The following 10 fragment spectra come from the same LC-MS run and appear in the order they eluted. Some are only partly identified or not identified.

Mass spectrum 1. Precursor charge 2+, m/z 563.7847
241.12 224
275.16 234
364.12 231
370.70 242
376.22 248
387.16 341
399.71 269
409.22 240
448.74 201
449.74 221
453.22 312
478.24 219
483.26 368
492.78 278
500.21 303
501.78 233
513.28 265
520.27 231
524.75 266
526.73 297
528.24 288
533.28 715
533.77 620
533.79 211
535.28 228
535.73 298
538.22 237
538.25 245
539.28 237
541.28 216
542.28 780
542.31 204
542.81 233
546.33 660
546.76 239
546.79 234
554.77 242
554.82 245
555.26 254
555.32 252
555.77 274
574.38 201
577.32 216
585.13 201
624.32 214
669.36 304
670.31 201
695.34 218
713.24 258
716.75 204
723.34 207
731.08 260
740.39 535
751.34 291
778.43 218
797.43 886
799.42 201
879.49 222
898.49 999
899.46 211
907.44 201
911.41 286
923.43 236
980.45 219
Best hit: [Carbamyl]-GQTGGHGLTAGK, likely
Annotation: 898.49: y10 | 797.43: y9 | 546.33: y6 | 740.39: y8 | 387.16: b4 | 453.22: b10-H2O^2+ | 751.34: b8 | 555.26: prec-NH3^2+ | 376.22: y4 | 370.70: y8^2+ | 554.77: prec-H2O^2+ | 923.43: b10 | 449.74: y10^2+ | 980.45: b11

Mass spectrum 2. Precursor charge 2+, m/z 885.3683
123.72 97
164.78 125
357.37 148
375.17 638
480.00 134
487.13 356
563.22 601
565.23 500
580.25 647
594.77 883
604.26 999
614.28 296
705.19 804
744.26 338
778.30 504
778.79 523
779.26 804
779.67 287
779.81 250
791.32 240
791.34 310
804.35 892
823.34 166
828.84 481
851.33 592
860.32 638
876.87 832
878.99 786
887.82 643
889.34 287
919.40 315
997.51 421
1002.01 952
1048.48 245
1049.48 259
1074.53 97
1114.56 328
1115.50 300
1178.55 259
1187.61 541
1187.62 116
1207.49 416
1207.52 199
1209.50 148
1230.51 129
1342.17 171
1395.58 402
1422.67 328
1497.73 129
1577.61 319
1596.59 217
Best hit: ITC[Carbamidomethyl]GMC[Carbamidomethyl]GAQC[Carbamidomethyl]ENNVR, likely
Annotation: 604.26: y10^2+ | 876.87: prec-NH3^2+ | 375.17: b3 | 851.33: b8 | 778.30: y13^2+ | 828.84: y14^2+ | 1207.49: y10 | 1395.58: y12 | 1577.61: b14-H2O | 919.40: y7 | 791.34: y6 | 614.28: y5-NH3

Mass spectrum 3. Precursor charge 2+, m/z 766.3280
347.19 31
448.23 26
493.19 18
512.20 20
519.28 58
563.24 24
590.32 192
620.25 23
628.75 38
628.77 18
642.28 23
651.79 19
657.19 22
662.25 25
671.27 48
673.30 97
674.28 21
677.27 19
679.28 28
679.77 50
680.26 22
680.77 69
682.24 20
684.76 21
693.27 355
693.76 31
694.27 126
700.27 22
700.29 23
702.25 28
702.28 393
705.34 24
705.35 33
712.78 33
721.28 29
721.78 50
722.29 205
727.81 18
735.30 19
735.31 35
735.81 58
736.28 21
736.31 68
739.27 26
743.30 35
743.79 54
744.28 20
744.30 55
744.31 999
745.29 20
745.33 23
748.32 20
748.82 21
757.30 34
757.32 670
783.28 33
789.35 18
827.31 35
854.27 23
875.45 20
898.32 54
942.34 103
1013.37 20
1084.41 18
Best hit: GETTTEAVDAATAEK with a calcium ion in place of two protons (+37.947 Da); the site is not settled, probable
Annotation: 757.32: prec-H2O^2+ | 590.32: y6 | 942.34: b9 | 673.30: y13^2+ | 519.28: y5 | 827.31: b8 | 347.19: y3 | 705.34: y7 | 563.24: y11-H2O^2+ | 657.19: b6 | 875.45: y9 | 1013.37: b10 | 1084.41: b11

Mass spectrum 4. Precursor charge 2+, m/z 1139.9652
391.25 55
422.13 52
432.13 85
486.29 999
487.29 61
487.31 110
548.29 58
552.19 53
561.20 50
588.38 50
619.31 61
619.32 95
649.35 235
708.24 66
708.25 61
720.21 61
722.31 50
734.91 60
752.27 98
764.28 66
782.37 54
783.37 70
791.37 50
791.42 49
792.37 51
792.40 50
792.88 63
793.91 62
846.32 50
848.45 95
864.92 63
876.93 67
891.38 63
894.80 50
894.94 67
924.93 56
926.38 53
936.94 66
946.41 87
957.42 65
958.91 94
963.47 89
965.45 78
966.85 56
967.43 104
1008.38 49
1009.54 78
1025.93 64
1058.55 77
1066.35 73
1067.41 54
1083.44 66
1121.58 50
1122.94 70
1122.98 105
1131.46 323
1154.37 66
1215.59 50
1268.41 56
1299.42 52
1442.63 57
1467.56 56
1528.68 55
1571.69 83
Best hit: NDDSFEENDSYDQAYPIEK, probable
Modifications: none | Error: -1.2 ppm | Backbone bonds with an ion: 8 of 18
Annotation: 486.29: y4 | 1131.46: prec-NH3^2+ | 649.35: y5 | 848.45: y7 | 958.91: y16-H2O^2+ | 963.47: y8 | 432.13: b4 | 1571.69: y13 | 1066.35: b9 | 708.25: b6 | 1442.63: y12 | 1299.42: b11-NH3 | 561.20: b5-H2O

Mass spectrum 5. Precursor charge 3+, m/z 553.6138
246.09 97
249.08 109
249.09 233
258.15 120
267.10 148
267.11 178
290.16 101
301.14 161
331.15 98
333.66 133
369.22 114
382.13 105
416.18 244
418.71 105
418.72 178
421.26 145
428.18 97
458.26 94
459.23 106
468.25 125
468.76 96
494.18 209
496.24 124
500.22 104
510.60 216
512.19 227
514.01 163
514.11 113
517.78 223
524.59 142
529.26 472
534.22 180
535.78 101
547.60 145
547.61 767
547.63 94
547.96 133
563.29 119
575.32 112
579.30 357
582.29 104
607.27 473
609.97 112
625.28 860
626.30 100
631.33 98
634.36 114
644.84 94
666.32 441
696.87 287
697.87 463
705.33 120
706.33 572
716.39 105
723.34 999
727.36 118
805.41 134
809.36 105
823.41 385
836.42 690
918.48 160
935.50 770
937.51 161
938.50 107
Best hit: EHMNLVVIGHIDN[Ammonia-loss]GK, likely
Annotation: 723.34: y7 | 625.28: b5 | 935.50: y9 | 547.61: prec-H2O^3+ | 836.42: y8 | 706.33: b6-H2O | 607.27: b5-H2O | 529.26: y5 | 666.32: y6 | 823.41: b7 | 696.87: y13^2+ | 416.18: y4 | 512.19: b4 | 517.78: y10^2+ | 510.60: y14^3+ | 494.18: b4-H2O | 267.11: b2 | 418.72: y8^2+ | 918.48: b8-H2O | 421.26: int(IGHI) | 805.41: b7-H2O | 468.25: y9^2+ | 705.33: y7-H2O | 246.09: int(MN) | 468.76: b8^2+

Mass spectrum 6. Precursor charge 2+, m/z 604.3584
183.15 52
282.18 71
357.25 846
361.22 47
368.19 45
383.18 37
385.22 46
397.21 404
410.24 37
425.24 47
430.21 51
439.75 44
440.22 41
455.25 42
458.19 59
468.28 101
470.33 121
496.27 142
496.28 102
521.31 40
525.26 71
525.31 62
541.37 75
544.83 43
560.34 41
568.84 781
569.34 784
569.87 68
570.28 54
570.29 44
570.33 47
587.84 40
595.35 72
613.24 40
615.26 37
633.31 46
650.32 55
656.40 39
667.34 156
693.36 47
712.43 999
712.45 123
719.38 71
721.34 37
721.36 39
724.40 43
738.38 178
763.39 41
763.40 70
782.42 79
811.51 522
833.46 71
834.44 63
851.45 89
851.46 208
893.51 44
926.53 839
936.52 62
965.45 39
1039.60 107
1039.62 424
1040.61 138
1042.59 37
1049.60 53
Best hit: unassigned

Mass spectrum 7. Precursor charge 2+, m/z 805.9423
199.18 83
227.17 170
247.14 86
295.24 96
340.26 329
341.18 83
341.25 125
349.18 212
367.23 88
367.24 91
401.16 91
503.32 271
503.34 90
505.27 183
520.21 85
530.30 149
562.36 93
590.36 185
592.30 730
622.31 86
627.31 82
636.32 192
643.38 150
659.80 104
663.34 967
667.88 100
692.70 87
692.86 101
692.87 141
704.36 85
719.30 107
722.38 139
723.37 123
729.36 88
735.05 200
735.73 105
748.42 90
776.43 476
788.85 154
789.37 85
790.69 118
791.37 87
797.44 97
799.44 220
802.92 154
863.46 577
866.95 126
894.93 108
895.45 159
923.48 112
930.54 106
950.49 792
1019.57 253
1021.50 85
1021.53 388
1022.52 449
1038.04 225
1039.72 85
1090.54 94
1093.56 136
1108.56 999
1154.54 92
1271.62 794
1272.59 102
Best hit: LLIYSASSLASGVSSR, likely
Annotation: 1108.56: y12 | 663.34: y7 | 1271.62: y13 | 950.49: y10 | 592.30: y6 | 863.46: y9 | 776.43: y8 | 1021.53: y11 | 340.26: b3 | 503.32: b4 | 1019.57: b10 | 349.18: y3 | 636.32: y13^2+ | 590.36: b5 | 505.27: y5 | 643.38: b6-H2O | 930.54: b9-H2O | 692.86: y14^2+ | 1090.54: y12-H2O | 562.36: a5 | 748.42: b7 | 199.18: a2 | 627.31: y13-H2O^2+

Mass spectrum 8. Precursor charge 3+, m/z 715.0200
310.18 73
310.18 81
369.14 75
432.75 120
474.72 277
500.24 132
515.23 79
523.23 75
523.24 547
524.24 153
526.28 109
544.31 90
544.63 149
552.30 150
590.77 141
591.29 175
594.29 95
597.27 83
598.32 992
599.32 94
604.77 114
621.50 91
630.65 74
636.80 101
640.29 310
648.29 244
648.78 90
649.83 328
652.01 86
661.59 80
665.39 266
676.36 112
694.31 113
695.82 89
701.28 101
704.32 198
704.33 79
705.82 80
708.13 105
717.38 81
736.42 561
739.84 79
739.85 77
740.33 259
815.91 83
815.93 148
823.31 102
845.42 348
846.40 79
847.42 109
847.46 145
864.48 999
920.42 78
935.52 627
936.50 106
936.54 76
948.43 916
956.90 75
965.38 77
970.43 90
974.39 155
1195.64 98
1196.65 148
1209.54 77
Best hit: ADRIPYECPYAQAIEIYK, confident
Modifications: none | Error: -3.5 ppm | Backbone bonds with an ion: 9 of 17
Annotation: 864.48: y7 | 598.32: y10^2+ | 948.43: b8 | 935.52: y8 | 736.42: y6 | 523.24: b9^2+ | 845.42: b7 | 649.83: y11^2+ | 640.29: b11^2+ | 474.72: b8^2+ | 665.39: y5 | 704.32: b12^2+ | 552.30: y4 | 847.46: y7-NH3 | 432.75: y7^2+ | 604.77: b10^2+ | 1195.64: y10 | 739.84: b13^2+ | 310.18: y2

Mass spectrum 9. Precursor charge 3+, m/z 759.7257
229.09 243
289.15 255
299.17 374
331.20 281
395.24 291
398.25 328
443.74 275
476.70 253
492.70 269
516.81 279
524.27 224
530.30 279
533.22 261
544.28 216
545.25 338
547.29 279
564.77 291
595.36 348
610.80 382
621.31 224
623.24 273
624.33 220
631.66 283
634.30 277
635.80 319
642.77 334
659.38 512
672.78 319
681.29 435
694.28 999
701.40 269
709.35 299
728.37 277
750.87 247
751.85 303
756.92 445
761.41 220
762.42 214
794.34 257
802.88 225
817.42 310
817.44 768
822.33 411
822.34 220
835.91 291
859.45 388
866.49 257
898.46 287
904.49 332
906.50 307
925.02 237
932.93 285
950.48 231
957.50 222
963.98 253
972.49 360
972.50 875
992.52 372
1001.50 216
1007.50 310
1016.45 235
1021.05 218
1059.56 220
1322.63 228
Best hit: GYLPEP[Oxidation]VTVTWNSGTLTNGVR, unlikely; or GYLPEPVTVTW[Oxidation]NSGTLTNGVR, unlikely
The fragments leave the site open.
Annotation, assuming the first: 972.50: b9 | 817.44: y8 | 659.38: y6 | 859.45: y16^2+ | 972.49: y18^2+ | 904.49: y9 | 331.20: y3 | 443.74: y9-H2O^2+ | 963.98: y18-NH3^2+ | 1001.50: y10-NH3

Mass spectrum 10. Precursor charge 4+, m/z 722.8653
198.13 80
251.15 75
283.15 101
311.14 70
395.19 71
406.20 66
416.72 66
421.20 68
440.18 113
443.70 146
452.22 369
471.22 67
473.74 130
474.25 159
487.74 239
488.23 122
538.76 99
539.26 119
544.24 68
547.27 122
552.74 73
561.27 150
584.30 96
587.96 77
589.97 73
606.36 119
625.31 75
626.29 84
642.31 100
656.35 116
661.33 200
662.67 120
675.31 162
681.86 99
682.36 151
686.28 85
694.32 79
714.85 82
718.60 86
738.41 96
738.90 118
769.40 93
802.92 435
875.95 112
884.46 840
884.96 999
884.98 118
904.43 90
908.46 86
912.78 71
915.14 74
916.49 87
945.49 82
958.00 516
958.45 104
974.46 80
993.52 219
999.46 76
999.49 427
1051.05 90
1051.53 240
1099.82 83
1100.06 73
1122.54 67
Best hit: FNK[Methyl]EQQNAFYEILHLPNLNEEQR, possible; or FNKE[Methyl]QQNAFYEILHLPNLNEEQR, possible
The fragments leave the site open.
Annotation, assuming the first: 884.96: y14^2+ 13C | 884.46: y14^2+ | 958.00: y15^2+ | 802.92: y13^2+ | 999.49: y8 | 452.22: b7^2+ | 487.74: b8^2+ | 993.52: y16^2+ | 661.33: b5 | 675.31: y5 | 682.36: y11^2+ 13C | 561.27: y4 | 443.70: b7-NH3^2+ | 662.67: y16^3+ | 875.95: y14-NH3^2+ | 283.15: int(FY-CO) | 681.86: y11^2+ | 738.41: y12^2+ | 1051.05: b17^2+ | 718.60: prec-NH3^4+ | 945.49: b15^2+ | 974.46: b8 | 251.15: int(LH) | 625.31: y10^2+ | 589.97: y14^3+ | 395.19: b6^2+ | 311.14: int(FY) | 544.24: y4-NH3 | 471.22: int(NLNE) | 406.20: int(YEI)

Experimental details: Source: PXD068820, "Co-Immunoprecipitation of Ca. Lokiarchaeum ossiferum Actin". Biological source: Candidatus Lokiarchaeum ossiferum. Sample details: material: formaldehyde-crosslinked cell lysate; treatment: anti-Lokiactin antibody pull-down; extract: immunoprecipitation, on-bead digest. The protein sample was treated with trypsin for digestion. The spectra were recorded on timsTOF HT.